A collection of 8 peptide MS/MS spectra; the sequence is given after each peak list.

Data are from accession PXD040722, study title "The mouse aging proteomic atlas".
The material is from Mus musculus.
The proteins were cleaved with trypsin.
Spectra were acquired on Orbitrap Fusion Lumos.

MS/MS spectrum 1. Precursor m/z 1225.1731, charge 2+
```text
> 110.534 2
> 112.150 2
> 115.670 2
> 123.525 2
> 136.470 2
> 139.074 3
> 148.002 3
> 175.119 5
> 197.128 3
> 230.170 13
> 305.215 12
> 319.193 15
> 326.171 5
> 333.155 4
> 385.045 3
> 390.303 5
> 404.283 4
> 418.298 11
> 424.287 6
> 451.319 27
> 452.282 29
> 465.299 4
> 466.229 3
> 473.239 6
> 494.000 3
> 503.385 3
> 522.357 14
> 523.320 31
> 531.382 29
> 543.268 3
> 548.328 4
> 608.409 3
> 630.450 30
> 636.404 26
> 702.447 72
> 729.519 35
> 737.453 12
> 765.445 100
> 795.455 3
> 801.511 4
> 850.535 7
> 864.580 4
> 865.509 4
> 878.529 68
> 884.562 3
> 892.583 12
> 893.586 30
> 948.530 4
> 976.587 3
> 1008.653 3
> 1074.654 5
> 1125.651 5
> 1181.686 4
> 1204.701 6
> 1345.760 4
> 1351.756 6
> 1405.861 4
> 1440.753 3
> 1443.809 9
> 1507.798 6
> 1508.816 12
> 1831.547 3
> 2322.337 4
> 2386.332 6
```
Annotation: 451.319 = y1 +K(tmtpro), 522.357 = y2 +A, 865.509 = y5 +VPM(ox), 452.282 = b1 +(tmtpro)-F, 523.320 = b2 +A, 636.404 = b3 +L, 765.445 = b4 +E, 878.529 = b5 +I, 1074.654 = b7 +PV, 702.447 = y4-CH4SO, 801.511 = y5-CH4SO, 424.287 = a1, 608.409 = a3, 737.453 = a4, 850.535 = a5, 197.128 = internal PV, 326.171 = internal PVE, 473.239 = internal PVEF, 305.215 = intact tag
Peptide matches: {"(tmtpro)-FALEIPVEFSM(ox)VPM(ox)AK(tmtpro)": "firm, 99%"}
Mods: a TMTpro tag on the N-terminus, oxidation on M11, oxidation on M14 and a TMTpro tag on K16 | Calculated monoisotopic mass: 2448.3294 Da | Bonds covered: 9 of 15 | Order not fixed by the main ion series: P6-V7, E8-M11, V12-M14

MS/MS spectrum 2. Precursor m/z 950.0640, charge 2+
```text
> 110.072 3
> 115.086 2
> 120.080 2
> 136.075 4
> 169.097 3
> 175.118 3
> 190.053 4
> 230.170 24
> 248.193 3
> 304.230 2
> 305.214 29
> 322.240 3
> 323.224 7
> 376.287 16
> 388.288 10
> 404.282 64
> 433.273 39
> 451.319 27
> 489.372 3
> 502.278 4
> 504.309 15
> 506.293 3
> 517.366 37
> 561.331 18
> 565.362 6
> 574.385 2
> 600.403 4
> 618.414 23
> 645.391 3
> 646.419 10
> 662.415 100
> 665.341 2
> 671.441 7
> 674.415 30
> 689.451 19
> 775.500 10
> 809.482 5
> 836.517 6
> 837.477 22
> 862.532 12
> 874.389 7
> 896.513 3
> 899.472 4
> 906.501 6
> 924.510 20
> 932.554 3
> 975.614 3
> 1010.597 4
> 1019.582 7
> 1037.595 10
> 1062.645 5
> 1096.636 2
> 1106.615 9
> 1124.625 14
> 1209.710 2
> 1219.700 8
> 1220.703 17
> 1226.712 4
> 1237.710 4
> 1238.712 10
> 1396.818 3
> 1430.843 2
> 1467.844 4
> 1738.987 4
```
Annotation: 451.319 = y1 +K(tmtpro), 565.362 = y2 +N, 662.415 = y3 +P, 775.500 = y4 +L, 862.532 = y5 +S, 975.614 = y6 +I, 1062.645 = y7 +S, 433.273 = b1 +(tmtpro)-Q, 504.309 = b2 +A, 561.331 = b3 +G, 674.415 = b4 +L, 837.477 = b5 +Y, 924.510 = b6 +S, 1037.595 = b7 +I, 1124.625 = b8 +S, 1237.710 = b9 +L, 645.391 = y3-NH3, 906.501 = b6-H2O, 1019.582 = b7-H2O, 1106.615 = b8-H2O, 1219.700 = b9-H2O, 646.419 = a4, 809.482 = a5, 896.513 = a6, 1096.636 = a8, 1209.710 = a9, 136.075 = imm(Y), 305.214 = intact tag
Peptide matches: {"(tmtpro)-QAGLYSISLPNK(tmtpro)": "firm, 99%"}
Mods: a TMTpro tag on the N-terminus and a TMTpro tag on K12 | Calculated monoisotopic mass: 1898.1122 Da | Bonds covered: 11 of 11 | Order not fixed by the main ion series: none

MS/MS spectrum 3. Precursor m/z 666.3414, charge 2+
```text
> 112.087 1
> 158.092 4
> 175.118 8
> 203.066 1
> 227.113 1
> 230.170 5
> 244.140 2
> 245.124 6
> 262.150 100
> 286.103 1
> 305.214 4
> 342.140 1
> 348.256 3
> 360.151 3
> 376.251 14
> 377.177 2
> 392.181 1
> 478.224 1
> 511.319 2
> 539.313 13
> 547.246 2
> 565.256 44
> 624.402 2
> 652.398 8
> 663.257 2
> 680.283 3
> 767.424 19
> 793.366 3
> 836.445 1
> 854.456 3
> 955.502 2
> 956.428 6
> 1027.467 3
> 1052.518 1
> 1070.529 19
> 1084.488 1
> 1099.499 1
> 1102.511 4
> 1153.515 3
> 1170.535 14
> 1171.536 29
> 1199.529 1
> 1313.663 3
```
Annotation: 175.118 = y1 +R, 262.150 = y2 +S, 377.177 = y3 +D, 478.224 = y4 +T, 565.256 = y5 +S, 680.283 = y6 +D, 793.366 = y7 +I, 956.428 = y8 +Y, 376.251 = b1 +(tmtpro)-A, 539.313 = b2 +Y, 652.398 = b3 +I, 767.424 = b4 +D, 854.456 = b5 +S, 955.502 = b6 +T, 1070.529 = b7 +D, 158.092 = y1-NH3, 244.140 = y2-H2O, 245.124 = y2-NH3, 360.151 = y3-NH3, 547.246 = y5-H2O, 663.257 = y6-NH3, 836.445 = b5-H2O, 1052.518 = b7-H2O, 348.256 = a1, 511.319 = a2, 624.402 = a3, 203.066 = internal DS, 392.181 = internal YID, 112.087 = imm(R-NH3), 305.214 = intact tag
Peptide matches: {"(tmtpro)-AYIDSTDSR": "firm, 99%"}
Mods: a TMTpro tag on the N-terminus | Calculated monoisotopic mass: 1330.6689 Da | Bonds covered: 8 of 8 | Order not fixed by the main ion series: none

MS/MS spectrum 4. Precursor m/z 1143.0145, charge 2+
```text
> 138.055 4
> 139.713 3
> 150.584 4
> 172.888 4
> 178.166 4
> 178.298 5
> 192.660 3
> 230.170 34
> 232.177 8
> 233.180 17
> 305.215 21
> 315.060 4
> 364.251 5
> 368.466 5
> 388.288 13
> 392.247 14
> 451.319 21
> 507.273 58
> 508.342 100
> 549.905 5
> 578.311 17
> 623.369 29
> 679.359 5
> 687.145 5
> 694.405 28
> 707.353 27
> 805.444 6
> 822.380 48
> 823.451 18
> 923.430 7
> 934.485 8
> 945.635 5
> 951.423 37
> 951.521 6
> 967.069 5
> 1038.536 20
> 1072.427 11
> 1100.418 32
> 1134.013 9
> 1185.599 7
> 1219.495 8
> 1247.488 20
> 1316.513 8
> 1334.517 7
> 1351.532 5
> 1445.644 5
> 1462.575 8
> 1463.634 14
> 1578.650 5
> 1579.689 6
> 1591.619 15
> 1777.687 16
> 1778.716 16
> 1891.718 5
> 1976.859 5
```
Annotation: 451.319 = y1 +K[+304.2071], 508.342 = y2 +G, 623.369 = y3 +D, 694.405 = y4 +A, 823.451 = y5 +E, 1038.536 = y7 +SQ, 1185.599 = y8 +F, 1463.634 = y10 +EC[+45.9877], 392.247 = b1 +[+304.2071]-S, 507.273 = b2 +D, 578.311 = b3 +A, 707.353 = b4 +E, 822.380 = b5 +D, 951.423 = b6 +E, 1100.418 = b7 +C[+45.9877], 1247.488 = b8 +F, 1334.517 = b9 +S, 1462.575 = b10 +Q, 1591.619 = b11 +E, 1777.687 = b13 +AD, 805.444 = y5-H2O, 934.485 = y6-NH3, 1445.644 = y10-H2O, 1316.513 = b9-H2O, 364.251 = a1, 679.359 = a4, 923.430 = a6, 1072.427 = a7, 1219.495 = a8, 1134.013 = prec-H2O++, 305.215 = intact tag
Peptide matches: {"[+304.2071]-SDAEDEC[+45.9877]FSQEADGK[+304.2071]": "good, 90%"}

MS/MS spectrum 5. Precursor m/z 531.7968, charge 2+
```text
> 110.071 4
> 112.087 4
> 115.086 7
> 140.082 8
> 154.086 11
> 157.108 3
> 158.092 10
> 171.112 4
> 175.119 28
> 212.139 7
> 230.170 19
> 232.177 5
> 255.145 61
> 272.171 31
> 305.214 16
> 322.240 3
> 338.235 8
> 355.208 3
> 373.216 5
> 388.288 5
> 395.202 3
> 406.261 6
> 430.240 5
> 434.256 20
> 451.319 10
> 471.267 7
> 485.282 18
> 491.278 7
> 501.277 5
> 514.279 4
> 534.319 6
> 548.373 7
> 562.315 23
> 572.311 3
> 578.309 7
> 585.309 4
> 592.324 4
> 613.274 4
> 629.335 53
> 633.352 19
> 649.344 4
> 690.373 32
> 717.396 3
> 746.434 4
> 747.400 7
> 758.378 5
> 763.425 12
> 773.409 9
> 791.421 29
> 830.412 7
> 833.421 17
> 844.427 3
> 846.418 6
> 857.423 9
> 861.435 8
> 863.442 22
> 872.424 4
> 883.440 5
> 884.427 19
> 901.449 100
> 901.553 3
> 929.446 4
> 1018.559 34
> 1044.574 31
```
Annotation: 175.119 = y1 +R, 272.171 = y2 +P, 373.216 = y3 +T, 430.240 = y4 +G, 501.277 = y5 +A, 572.311 = y6 +A, 629.335 = y7 +G, 434.256 = b1 +(tmtpro)-E, 491.278 = b2 +G, 562.315 = b3 +A, 633.352 = b4 +A, 690.373 = b5 +G, 791.421 = b6 +T, 157.108 = y1-H2O, 158.092 = y1-NH3, 255.145 = y2-NH3, 355.208 = y3-H2O, 773.409 = b6-H2O, 406.261 = a1, 534.319 = a3, 763.425 = a6, 112.087 = imm(R-NH3), 305.214 = intact tag
Peptide matches: {"(tmtpro)-EGAAGTPR": "firm, 99%"}
Mods: a TMTpro tag on the N-terminus | Calculated monoisotopic mass: 1061.5790 Da | Bonds covered: 7 of 7 | Order not fixed by the main ion series: none

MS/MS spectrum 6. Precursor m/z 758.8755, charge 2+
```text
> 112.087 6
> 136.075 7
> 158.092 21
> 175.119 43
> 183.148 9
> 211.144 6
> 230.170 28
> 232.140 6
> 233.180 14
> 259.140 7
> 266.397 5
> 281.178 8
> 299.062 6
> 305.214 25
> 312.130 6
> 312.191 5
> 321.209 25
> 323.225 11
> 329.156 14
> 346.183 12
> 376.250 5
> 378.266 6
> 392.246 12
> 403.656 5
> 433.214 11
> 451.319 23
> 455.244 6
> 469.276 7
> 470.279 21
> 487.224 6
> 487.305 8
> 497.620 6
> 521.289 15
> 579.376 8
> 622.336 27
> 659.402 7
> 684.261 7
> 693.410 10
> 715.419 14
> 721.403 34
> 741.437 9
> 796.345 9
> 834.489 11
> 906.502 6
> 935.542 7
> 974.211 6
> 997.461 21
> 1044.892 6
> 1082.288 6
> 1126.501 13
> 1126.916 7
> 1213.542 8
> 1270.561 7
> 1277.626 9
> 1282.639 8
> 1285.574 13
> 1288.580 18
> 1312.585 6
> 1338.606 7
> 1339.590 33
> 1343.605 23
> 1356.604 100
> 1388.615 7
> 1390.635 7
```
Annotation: 175.119 = y1 +R, 232.140 = y2 +G, 346.183 = y3 +N, 433.214 = y4 +S, 796.345 = y7 +LTC[+45.9877], 392.246 = b1 +[+304.2071]-S, 521.289 = b2 +E, 622.336 = b3 +T, 721.403 = b4 +V, 834.489 = b5 +L, 935.542 = b6 +T, 158.092 = y1-NH3, 329.156 = y3-NH3, 693.410 = a4, 112.087 = imm(R-NH3), 305.214 = intact tag
Peptide matches: {"[+304.2071]-SETVLTC[+45.9877]SNGR": "good, 90%"}

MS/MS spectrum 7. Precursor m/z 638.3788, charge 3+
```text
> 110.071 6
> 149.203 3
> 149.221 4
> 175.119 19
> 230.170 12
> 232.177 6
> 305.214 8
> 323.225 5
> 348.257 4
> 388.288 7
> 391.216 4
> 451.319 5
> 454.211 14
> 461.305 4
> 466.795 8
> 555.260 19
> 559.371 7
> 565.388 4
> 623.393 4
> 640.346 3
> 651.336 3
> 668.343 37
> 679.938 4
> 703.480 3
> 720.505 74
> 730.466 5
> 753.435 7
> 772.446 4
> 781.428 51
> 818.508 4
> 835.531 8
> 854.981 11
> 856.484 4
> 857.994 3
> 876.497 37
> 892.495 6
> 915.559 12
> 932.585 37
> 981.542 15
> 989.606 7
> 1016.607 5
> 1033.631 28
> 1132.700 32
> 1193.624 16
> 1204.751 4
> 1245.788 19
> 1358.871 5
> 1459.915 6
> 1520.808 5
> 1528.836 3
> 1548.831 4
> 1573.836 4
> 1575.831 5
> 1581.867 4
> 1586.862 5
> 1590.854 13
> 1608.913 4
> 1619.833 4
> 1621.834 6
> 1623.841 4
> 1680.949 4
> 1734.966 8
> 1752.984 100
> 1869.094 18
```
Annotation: 175.119 = y1 +R, 720.505 = y3 +LK[+304.2071], 835.531 = y4 +D, 932.585 = y5 +P, 466.795 = y5++, 1033.631 = y6 +T, 1132.700 = y7 +V, 1245.788 = y8 +L, 623.393 = y8++, 1358.871 = y9 +L, 679.938 = y9++, 1459.915 = y10 +T, 730.466 = y10++, 454.211 = b1 +[+304.2071]-C[+45.9877], 555.260 = b2 +T, 668.343 = b3 +L, 781.428 = b4 +L, 981.542 = b6 +VT, 1193.624 = b8 +PD, 703.480 = y3-NH3, 818.508 = y4-NH3, 915.559 = y5-NH3, 1016.607 = y6-NH3, 640.346 = a3, 753.435 = a4, 305.214 = intact tag
Peptide matches: {"[+304.2071]-C[+45.9877]TLLVTPDLK[+304.2071]R": "good, 90%"}

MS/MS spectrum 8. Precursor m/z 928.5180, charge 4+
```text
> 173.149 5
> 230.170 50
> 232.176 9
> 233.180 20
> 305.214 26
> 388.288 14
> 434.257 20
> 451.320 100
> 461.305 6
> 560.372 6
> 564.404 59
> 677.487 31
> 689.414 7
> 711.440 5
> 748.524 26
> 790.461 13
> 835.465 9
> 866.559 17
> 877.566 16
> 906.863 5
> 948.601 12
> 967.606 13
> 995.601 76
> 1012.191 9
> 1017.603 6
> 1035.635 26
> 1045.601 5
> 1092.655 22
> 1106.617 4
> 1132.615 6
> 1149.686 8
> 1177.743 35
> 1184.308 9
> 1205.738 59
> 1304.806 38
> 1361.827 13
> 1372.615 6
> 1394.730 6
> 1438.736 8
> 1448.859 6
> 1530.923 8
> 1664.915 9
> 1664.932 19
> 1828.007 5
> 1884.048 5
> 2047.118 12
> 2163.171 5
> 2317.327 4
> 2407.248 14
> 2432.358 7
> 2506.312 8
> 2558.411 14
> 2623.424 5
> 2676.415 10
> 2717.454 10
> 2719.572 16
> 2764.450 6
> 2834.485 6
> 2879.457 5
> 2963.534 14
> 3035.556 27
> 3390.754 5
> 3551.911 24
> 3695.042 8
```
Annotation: 451.320 = y1 +K(tmtpro), 564.404 = y2 +L, 677.487 = y3 +L, 748.524 = y4 +A, 877.566 = y5 +E, 948.601 = y6 +A, 1035.635 = y7 +S, 1394.730 = y10 +DED, 1884.048 = y12 +GK(tmtpro), 2047.118 = y13 +Y, 2407.248 = y17, 2506.312 = y18 +V, 434.257 = b1 +(tmtpro)-E, 866.559 = b2 +K(tmtpro), 995.601 = b3 +E, 1092.655 = b4 +P, 1205.738 = b5 +I, 1304.806 = b6 +V, 1361.827 = b7 +G, 1448.859 = b8 +S, 1664.932 = b10 +TD, 1828.007 = b11 +Y, 2317.327 = b13 +GK(tmtpro), 2432.358 = b14 +D, 2676.415 = b16 +ED, 2834.485 = b18 +SA, 2963.534 = b19 +E, 1012.191 = b20+++ +A, 967.606 = a3, 1177.743 = a5, 305.214 = intact tag
Peptide matches: {"(tmtpro)-EK(tmtpro)EPIVGSTDYGK(tmtpro)DEDSAEALLK(tmtpro)": "firm, 99%"}
Mods: a TMTpro tag on the N-terminus, a TMTpro tag on K2, a TMTpro tag on K13 and a TMTpro tag on K23 | Calculated monoisotopic mass: 3710.0408 Da | Bonds covered: 19 of 22 | Order not fixed by the main ion series: T9-D10, G12-K13, E15-D16